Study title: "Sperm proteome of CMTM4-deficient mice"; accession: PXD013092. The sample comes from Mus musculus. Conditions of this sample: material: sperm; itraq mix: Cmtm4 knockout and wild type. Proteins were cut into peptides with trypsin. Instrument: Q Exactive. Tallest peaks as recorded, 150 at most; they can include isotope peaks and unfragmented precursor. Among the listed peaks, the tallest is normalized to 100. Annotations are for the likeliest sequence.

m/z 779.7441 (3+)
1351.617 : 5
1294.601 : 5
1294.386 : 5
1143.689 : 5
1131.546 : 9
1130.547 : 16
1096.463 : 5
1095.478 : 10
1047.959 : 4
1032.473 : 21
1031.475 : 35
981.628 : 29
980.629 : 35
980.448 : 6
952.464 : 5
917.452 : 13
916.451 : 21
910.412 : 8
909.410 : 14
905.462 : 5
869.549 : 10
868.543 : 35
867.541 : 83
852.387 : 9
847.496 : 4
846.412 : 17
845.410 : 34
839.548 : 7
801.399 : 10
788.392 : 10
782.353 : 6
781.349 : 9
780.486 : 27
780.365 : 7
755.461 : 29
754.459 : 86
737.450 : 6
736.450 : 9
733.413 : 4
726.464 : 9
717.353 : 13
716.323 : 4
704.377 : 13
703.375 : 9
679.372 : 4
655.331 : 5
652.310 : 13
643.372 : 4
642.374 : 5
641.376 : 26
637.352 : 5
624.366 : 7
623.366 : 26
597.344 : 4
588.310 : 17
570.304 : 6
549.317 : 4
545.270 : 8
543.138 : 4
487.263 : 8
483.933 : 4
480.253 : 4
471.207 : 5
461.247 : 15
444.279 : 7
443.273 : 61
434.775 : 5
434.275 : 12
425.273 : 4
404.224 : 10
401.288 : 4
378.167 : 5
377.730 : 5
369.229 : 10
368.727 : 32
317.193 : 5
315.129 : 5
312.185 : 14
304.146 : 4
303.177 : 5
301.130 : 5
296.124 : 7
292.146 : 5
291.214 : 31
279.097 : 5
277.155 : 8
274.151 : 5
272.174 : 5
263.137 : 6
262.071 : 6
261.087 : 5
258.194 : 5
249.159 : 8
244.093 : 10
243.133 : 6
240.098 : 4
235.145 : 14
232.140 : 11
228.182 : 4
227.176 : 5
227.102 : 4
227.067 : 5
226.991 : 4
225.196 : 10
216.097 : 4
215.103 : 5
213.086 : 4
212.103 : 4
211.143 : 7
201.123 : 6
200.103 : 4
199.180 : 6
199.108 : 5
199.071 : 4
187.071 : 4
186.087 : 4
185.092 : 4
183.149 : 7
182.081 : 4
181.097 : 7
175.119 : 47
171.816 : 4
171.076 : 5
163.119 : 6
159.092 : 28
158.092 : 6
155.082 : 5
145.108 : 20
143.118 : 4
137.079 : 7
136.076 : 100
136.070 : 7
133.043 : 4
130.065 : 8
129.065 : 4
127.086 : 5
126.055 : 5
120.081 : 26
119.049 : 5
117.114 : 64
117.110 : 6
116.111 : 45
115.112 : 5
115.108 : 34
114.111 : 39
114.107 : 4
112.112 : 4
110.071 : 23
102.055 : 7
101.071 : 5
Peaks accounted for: 101.071 = imm. Q, 102.055 = imm. E, 114.107 = reporter ion, 114.111 = reporter ion, 115.108 = reporter ion, 115.112 = reporter ion, 116.111 = reporter ion, 117.110 = reporter ion, 117.114 = reporter ion, 129.065 = internal-AG, 136.076 = imm. Y, 137.079 = imm. Y iso1, 145.108 = tag ion, 158.092 = y1-NH3, 175.119 = y1, 181.097 = internal-PT-H2O, 186.087 = internal-GQ, 187.071 = internal-DA, 199.108 = internal-PT, 199.180 = internal-LL-CO, 200.103 = internal-AGA, 215.103 = internal-VD, 227.176 = internal-LL, 235.145 = internal-YV-CO, 244.093 = internal-DAG, 249.159 = internal-LY-CO, 258.194 = b1, 263.137 = internal-YV, 277.155 = internal-LY, 303.177 = y2, 315.129 = internal-DAGA, 378.167 = internal-YVD, 404.224 = y3, 425.273 = internal-PTLL, 443.273 = b3, 444.279 = b3 iso1, 487.263 = y4-CH4SO, 588.310 = y5-CH4SO, 623.366 = b5-H2O, 624.366 = b5-H2O iso1, 641.376 = b5, 642.374 = b5 iso1, 643.372 = b5 iso2, 652.310 = y5, 717.353 = y6-CH4SO, 726.464 = a6, 736.450 = b6-H2O, 737.450 = b6-H2O iso1, 754.459 = b6, 755.461 = b6 iso1, 781.349 = y6, 782.353 = y6 iso1, 788.392 = y7-CH4SO, 839.548 = a7, 845.410 = y8-CH4SO, 846.412 = y8-CH4SO iso1, 852.387 = y7, 867.541 = b7, 868.543 = b7 iso1, 869.549 = b7 iso2, 909.410 = y8, 910.412 = y8 iso1, 916.451 = y9-CH4SO, 917.452 = y9-CH4SO iso1, 980.448 = y9, 980.629 = b8, 981.628 = b8 iso1, 1031.475 = y10-CH4SO, 1032.473 = y10-CH4SO iso1, 1095.478 = y10, 1130.547 = y11-CH4SO, 1131.546 = y11-CH4SO iso1, 1143.689 = b9
Best hit: (itraq4)-IGQPTLLLYVDAGAETM(ox)TQR (0.99)
Mods: an iTRAQ 4-plex tag on the N-terminus and oxidation on M17
Monoisotopic mass: 2336.2168 Da
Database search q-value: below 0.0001
From protein: Adenylate kinase isoenzyme 1 (Ak1, Q9R0Y5)
Residues: 109-128
Protein's organism: Mus musculus
Precursor neutral mass: 2336.210 Da